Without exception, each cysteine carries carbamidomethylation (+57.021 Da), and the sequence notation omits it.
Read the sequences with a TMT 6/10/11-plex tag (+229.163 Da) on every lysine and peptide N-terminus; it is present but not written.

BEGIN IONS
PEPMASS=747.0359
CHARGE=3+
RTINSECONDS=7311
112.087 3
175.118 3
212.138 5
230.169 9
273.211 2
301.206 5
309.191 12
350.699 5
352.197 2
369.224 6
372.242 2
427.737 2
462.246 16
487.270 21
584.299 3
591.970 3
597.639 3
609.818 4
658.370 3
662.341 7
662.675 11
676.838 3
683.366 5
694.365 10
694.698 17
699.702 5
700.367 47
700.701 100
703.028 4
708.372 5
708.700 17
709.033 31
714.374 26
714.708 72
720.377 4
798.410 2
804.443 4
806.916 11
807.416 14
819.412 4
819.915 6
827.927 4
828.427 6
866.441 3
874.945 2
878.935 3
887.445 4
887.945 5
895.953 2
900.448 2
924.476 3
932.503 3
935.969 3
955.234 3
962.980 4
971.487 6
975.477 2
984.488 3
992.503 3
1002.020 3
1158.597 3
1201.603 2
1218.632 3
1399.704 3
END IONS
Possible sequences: {"AADGRPGS[Phospho]PEQGPQGRPPR": "90%"}
Elemental formula: C87[13C]4H149N31[15N]O32P | Error: +0.0 ppm | Matched intensity: 22% | Species: Chlamydomonas reinhardtii | Order not shown by the fragments: G4-R5, P6-G7, P9-R16
Peak labels: precursor-H3PO4+++ at 714.374; b3 at 487.270; b8-H3PO4++ at 462.246; tag ion at 230.169; y16-H3PO4++ 13C at 828.427; y3 at 369.224; b5-NH3 at 683.366; b5++ at 350.699; b1 at 301.206; y16-H3PO4++ at 827.927; y11++ at 609.818; imm(R-NH3) at 112.087; y11 at 1218.632; y1 at 175.118; b7++ at 427.737; y3-NH3 at 352.197; a1 at 273.211; y11-NH3 at 1201.603; b2 at 372.242

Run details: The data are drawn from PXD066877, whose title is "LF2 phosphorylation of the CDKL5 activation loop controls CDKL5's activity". Biological source: Chlamydomonas reinhardtii. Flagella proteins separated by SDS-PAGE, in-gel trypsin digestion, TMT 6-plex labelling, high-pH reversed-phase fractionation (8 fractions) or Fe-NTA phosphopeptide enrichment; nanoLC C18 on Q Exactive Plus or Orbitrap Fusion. Sample conditions: method: TMT 6-plex, Q Exactive Plus. The protein sample was treated with trypsin for digestion. Peptide fragmentation: HCD.